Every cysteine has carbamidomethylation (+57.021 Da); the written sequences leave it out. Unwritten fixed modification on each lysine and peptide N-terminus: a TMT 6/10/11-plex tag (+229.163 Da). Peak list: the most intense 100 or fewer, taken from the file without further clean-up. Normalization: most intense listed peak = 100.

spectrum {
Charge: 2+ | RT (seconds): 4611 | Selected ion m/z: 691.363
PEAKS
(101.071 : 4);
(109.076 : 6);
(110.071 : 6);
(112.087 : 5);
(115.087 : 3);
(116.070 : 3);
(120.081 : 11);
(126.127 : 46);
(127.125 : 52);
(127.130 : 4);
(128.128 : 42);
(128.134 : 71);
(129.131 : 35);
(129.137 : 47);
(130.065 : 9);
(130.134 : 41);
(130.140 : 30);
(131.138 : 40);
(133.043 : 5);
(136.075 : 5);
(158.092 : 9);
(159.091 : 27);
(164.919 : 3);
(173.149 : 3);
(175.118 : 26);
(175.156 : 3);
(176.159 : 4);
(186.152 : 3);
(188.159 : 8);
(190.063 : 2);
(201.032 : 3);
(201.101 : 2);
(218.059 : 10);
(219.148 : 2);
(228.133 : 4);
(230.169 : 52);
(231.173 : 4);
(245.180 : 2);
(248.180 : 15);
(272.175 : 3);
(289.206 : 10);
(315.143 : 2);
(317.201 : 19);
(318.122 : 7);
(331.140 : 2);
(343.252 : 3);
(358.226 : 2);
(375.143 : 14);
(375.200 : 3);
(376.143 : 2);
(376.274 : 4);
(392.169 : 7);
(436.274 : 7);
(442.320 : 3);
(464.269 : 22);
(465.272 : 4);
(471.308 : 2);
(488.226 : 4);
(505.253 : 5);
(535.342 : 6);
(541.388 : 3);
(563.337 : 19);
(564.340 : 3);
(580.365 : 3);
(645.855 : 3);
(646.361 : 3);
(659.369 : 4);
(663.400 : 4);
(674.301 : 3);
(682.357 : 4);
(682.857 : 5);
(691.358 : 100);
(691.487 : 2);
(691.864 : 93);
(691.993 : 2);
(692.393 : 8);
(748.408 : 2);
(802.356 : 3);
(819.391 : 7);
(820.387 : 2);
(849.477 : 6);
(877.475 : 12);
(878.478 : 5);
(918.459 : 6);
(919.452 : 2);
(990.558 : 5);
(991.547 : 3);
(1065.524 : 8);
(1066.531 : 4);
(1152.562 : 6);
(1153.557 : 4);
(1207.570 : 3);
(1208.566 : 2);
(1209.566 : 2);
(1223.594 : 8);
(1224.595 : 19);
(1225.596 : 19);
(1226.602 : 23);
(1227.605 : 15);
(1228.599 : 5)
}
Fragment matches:
101.071	imm. Q
112.087	imm. R-NH3
120.081	imm. F
126.127	reporter ion
127.125	reporter ion
127.130	reporter ion
128.128	reporter ion
128.134	reporter ion
129.131	reporter ion
129.137	reporter ion
130.134	reporter ion
130.140	reporter ion
131.138	reporter ion
133.043	imm. C(cam)
158.092	y1-NH3
159.091	imm. W
175.118	y1
190.063	int. GC-CO
218.059	int. GC
228.133	int. VQ
230.169	whole tag
231.173	whole tag 13C
289.206	a1
315.143	int. QW
317.201	b1
318.122	y2-NH3
331.140	int. LGC
375.143	y3-NH3
375.200	int. FVQ
376.143	y3-NH3 13C
392.169	y3
436.274	a2
464.269	b2
465.272	b2 13C
488.226	y4-NH3
505.253	y4
535.342	a3
563.337	b3
564.340	b3 13C
674.301	y5-NH3
682.357	precursor-H2O^2
682.857	precursor-NH3^2
802.356	y6-NH3
819.391	y6
820.387	y6 13C
849.477	a5
877.475	b5
878.478	b5 13C
918.459	y7
990.558	b6
1065.524	y8
1066.531	y8 13C
Peptide candidates: {"SFVQWLGCR": 0.99}
Modifications: only the fixed ones; Intensity explained: 64%; Bonds covered: 6 of 8; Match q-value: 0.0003; Protein match: Protein O-GlcNAcase (Oga, Q9EQQ9); Location: 656-664; Taxon: Mus musculus; Observed mass: 1380.711 Da; Residues the ladder does not order: Q4-W5, G7-C8

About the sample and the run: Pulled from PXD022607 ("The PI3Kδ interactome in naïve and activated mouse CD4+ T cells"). The biological source of the sample is Mus musculus. Experimental condition: material: CD4+ T cell blasts; extract: streptavidin affinity purification; mixed: p110δ-AviTag vs control pull-down, unstimulated vs TCR-stimulated. Enzyme used for proteolysis: trypsin. Mass spectrometer Q Exactive Plus, fragmentation HCD.